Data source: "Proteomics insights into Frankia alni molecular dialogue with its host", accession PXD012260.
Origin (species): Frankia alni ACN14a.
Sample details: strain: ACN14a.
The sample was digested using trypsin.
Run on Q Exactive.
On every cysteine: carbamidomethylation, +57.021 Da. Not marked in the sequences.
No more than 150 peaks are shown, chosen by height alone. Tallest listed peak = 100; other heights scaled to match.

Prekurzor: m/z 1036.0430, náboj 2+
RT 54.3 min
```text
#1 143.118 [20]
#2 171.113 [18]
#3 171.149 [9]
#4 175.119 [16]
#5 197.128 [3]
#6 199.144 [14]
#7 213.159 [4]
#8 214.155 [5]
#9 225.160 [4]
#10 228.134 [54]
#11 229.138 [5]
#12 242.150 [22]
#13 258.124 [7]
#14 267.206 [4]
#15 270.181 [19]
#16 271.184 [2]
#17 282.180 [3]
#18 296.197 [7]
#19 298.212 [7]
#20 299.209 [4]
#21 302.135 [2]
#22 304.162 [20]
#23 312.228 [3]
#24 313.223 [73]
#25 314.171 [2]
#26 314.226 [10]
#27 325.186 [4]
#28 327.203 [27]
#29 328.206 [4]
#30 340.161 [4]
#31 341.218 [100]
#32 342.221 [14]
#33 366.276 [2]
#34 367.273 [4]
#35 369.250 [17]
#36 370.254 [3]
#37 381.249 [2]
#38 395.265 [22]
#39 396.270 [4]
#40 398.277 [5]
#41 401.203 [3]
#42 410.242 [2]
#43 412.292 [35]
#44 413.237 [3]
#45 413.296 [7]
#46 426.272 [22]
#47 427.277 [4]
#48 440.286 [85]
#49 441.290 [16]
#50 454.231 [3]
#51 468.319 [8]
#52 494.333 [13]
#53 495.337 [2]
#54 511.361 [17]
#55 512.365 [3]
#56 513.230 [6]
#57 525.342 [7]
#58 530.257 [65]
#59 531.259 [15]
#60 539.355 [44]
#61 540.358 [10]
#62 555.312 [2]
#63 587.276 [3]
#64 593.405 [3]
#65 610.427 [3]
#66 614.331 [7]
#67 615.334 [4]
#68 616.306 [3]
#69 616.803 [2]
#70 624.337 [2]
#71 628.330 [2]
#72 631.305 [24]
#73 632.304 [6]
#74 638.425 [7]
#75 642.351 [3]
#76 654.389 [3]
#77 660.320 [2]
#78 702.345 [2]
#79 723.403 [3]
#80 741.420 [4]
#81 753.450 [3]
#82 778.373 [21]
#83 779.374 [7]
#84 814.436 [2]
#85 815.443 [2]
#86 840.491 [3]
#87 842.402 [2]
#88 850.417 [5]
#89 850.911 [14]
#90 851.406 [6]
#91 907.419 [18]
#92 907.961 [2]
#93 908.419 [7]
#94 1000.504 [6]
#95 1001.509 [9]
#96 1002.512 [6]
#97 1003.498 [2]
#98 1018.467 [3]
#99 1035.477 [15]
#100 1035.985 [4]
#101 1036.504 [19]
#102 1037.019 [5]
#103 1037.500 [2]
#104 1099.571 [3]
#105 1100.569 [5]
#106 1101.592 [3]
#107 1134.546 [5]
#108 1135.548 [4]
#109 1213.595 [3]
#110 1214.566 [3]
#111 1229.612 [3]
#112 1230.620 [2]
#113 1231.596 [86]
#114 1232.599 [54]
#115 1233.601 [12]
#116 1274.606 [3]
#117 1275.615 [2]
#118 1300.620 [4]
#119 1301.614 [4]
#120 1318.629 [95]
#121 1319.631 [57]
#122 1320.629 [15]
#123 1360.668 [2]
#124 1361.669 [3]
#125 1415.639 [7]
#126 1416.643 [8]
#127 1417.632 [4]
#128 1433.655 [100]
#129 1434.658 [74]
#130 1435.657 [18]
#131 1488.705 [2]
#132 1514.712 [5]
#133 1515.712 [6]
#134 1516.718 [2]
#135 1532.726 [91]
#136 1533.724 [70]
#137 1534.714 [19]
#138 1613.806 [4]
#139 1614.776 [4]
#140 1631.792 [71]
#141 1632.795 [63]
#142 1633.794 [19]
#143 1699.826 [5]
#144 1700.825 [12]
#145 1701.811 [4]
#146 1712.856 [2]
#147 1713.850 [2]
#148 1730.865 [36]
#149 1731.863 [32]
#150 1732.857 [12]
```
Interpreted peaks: 175.119 = y1, 304.162 = y2, 530.257 = y4, 631.305 = y5, 778.373 = y6, 907.419 = y7, 1134.546 = y9, 1231.596 = y10, 616.306 = y10++, 1318.629 = y11, 1433.655 = y12, 1532.726 = y13, 1631.792 = y14, 1730.865 = y15, 171.113 = b2, 228.134 = b3, 341.218 = b4, 440.286 = b5, 539.355 = b6, 638.425 = b7, 753.450 = b8, 513.230 = y4-NH3, 1213.595 = y10-H2O, 1214.566 = y10-NH3, 1300.620 = y11-H2O, 1415.639 = y12-H2O, 1514.712 = y13-H2O, 1614.776 = y14-NH3, 1712.856 = y15-H2O, 143.118 = a2, 313.223 = a4, 412.292 = a5, 511.361 = a6, 610.427 = a7, 171.149 = int(VV-CO), 197.128 = int(PV), 199.144 = int(VV), 213.159 = int(IV), 242.150 = int(AGI), 270.181 = int(GIV), 298.212 = int(VVV), 302.135 = int(VDS), 312.228 = int(IVV), 314.171 = int(VVD), 325.186 = int(PVQ), 369.250 = int(GIVV), 401.203 = int(VVDS), 413.237 = int(VVVD), 454.231 = int(PVQE), 702.345 = int(PVQEFT), 229.138 = b3 iso1, 271.184 = int(GIV) iso1, 314.226 = a4 iso1, 342.221 = b4 iso1, 370.254 = int(GIVV) iso1, 413.296 = a5 iso1, 441.290 = b5 iso1, 512.365 = a6 iso1, 531.259 = y4 iso1, 540.358 = b6 iso1, 616.803 = y10++ iso1, 632.304 = y5 iso1, 779.374 = y6 iso1, 908.419 = y7 iso1, 1135.548 = y9 iso1, 1232.599 = y10 iso1, 1233.601 = y10 iso2, 1301.614 = y11-H2O iso1, 1319.631 = y11 iso1, 1320.629 = y11 iso2, 1416.643 = y12-H2O iso1, 1434.658 = y12 iso1, 1435.657 = y12 iso2, 1515.712 = y13-H2O iso1, 1516.718 = y13-H2O iso2, 1533.724 = y13 iso1, 1534.714 = y13 iso2, 1632.795 = y14 iso1, 1633.794 = y14 iso2, 1713.850 = y15-H2O iso1, 1731.863 = y15 iso1, 1732.857 = y15 iso2
First choice: VAGIVVVDSPVQEFTPEER
Assignment confidence: very strong, 99%
Competing matches: none found
Modifications: none
Protein: Epoxide hydrolase (FRAAL0502, Q0RTC4)
Residues: 130-148
Taxon: Frankia alni
Precursor neutral mass: 2070.071 Da
Residues the ladder does not order: V1-A2, V11-Q12, P16-E17